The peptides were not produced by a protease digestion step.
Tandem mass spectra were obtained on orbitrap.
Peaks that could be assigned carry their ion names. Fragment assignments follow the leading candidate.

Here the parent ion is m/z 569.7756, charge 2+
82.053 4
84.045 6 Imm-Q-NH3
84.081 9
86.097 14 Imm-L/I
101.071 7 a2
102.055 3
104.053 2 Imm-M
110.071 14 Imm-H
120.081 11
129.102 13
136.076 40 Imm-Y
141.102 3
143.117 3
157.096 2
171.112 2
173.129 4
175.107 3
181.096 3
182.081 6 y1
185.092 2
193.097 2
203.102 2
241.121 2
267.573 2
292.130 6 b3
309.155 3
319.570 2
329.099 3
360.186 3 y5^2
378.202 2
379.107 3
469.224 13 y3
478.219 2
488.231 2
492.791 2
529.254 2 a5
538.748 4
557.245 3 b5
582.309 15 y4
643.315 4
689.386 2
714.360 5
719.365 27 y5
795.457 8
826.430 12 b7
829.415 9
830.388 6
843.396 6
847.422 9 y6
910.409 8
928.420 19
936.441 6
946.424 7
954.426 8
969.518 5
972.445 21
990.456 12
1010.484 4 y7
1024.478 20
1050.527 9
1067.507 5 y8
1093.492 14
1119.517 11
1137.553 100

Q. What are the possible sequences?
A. AGYQHIRMY [0.99]

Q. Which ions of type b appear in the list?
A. b3, b5 and b7.